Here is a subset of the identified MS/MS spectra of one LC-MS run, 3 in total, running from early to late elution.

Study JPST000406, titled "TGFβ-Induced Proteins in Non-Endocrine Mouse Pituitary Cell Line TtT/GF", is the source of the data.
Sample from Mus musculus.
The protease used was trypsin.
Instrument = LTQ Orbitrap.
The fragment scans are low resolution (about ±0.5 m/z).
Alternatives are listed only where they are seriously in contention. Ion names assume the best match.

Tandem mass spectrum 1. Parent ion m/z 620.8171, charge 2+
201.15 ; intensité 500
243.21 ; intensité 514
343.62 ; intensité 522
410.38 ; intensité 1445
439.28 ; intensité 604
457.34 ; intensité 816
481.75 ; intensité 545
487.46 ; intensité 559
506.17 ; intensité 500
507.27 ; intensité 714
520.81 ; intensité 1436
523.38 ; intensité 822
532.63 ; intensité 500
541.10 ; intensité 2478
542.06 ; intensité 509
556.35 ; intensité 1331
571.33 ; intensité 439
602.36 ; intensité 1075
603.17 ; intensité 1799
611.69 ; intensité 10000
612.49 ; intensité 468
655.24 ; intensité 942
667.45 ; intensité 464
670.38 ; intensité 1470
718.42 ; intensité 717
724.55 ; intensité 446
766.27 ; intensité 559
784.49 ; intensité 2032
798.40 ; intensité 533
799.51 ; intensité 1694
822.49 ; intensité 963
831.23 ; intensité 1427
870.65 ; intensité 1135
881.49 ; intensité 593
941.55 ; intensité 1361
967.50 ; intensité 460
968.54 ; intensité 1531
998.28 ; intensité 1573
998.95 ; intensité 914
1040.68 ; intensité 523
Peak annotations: 201.15: b2; 410.38: y3; 520.81: y9++; 523.38: y4; 571.33: b6; 611.69: precursor-H2O++; 670.38: y5; 718.42: b7; 799.51: y6; 870.65: y7; 941.55: y8; 1040.68: y9
Top candidate: AEVAAEFLNDR(+6.02) (almost certain, 99%)
From protein: NEDD8-activating enzyme E1 catalytic subunit (Uba3, Q8C878)
Protein positions: 125-135

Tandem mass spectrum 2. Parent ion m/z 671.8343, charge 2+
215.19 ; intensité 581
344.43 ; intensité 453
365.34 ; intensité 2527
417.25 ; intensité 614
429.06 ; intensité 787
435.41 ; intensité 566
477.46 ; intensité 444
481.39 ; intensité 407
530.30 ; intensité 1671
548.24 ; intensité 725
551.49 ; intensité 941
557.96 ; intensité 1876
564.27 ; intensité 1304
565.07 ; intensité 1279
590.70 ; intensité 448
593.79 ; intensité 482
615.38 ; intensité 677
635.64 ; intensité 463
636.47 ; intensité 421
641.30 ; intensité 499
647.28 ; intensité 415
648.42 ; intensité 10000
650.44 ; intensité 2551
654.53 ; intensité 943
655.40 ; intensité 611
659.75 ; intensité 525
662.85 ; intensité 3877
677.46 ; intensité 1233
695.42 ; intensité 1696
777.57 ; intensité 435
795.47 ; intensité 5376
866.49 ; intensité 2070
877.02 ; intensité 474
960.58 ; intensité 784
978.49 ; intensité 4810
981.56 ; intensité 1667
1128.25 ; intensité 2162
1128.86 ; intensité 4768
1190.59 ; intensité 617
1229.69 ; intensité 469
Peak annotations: 215.19: b2; 365.34: y3; 530.30: b5-H2O; 548.24: b5; 551.49: y5; 615.38: y11++; 648.42: y6; 662.85: precursor-H2O++; 677.46: b6-H2O; 695.42: b6; 777.57: y7-H2O; 795.47: y7; 866.49: y8; 960.58: b9-H2O; 978.49: b9; 981.56: y9; 1190.59: b11; 1229.69: y11
Top candidate: ITFDAFPGEPDK(+6.02) (almost certain, 99%)
From protein: Aminoacyl tRNA synthase complex-interacting multifunctional protein 1 (Aimp1, P31230)
Protein positions: 249-260

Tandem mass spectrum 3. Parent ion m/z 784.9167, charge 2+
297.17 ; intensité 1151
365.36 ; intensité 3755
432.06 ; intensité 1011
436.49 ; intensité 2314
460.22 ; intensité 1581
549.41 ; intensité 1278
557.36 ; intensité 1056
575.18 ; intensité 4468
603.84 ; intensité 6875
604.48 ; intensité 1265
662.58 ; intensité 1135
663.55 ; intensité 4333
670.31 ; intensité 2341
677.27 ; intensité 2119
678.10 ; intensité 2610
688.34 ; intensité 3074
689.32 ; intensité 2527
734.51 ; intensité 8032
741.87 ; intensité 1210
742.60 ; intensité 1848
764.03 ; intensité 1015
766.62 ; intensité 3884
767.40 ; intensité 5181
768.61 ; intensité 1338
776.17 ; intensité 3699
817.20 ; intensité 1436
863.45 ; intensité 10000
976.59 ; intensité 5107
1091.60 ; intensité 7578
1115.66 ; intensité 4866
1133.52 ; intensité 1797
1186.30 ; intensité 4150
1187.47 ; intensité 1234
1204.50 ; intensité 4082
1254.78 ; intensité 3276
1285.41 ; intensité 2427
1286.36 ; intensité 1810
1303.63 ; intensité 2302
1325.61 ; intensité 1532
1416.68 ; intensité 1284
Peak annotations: 297.17: b3-H2O; 365.36: y3; 436.49: y4; 460.22: b4-H2O; 549.41: y5; 575.18: b5-H2O; 663.55: y6; 688.34: b6-H2O; 734.51: y7; 776.17: precursor-H2O++; 817.20: b7-H2O; 863.45: y8; 976.59: y9; 1091.60: y10; 1133.52: b10; 1204.50: b11; 1254.78: y11; 1303.63: b12; 1325.61: y12; 1416.68: b13
Top candidate: ENAYDLEANLAVLK(+6.02) (almost certain, 99%)
From protein: Eukaryotic translation initiation factor 3 subunit K (Eif3k, Q9DBZ5)
Protein positions: 39-52